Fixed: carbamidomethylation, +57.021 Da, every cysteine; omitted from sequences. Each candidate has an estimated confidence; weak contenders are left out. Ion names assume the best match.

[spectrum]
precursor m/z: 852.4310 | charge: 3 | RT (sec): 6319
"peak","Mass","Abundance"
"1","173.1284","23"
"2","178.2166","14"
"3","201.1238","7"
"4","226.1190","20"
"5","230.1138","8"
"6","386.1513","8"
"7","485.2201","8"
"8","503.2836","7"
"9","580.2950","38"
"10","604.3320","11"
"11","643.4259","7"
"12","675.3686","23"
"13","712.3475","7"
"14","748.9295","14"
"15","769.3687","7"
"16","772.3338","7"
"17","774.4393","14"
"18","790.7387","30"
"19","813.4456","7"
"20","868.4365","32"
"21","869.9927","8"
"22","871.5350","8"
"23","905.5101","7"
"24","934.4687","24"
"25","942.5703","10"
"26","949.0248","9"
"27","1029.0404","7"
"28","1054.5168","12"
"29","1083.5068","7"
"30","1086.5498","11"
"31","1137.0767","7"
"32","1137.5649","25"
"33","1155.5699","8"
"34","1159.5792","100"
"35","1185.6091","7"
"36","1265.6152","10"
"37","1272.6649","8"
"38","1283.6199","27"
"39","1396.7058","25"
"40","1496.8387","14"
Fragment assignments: 503.2836 y4, 604.3320 y5 +T, 675.3686 y6 +A, 774.4393 y7 +V, 934.4687 y8 +C, 1159.5792 y10 +PQ, 580.2950 y10++, 1272.6649 y11 +L, 201.1238 b2 +SI, 712.3475 b6, 769.3687 b7 +G, 868.4365 b8 +V, 1054.5168 b9 +W, 1155.5699 b10 +T, 1283.6199 b11 +Q, 1396.7058 b12 +L, 1265.6152 b11-H2O, 173.1284 a2, 226.1190 internal PQ, 230.1138 internal TQ, 386.1513 internal PQC, 485.2201 internal PQCV
Best match: SITCIHGVWTQLPQCVATDQLK (99%)
Theoretical neutral mass: 2554.2672 Da | Precursor mass error: +1.5 ppm | Intensity explained: 68%

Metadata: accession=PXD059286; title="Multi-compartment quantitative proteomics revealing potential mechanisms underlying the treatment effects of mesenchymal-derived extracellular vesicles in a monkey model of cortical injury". Organism(s): Macaca mulatta. Conditions of this sample: material: depleted plasma; health: cortical injury of primary motor cortex; time: 14 days after injury (before second infusion). The peptides come from proteins digested with trypsin. For these measurements the instrument was Orbitrap Fusion Lumos and fragmentation was done by HCD.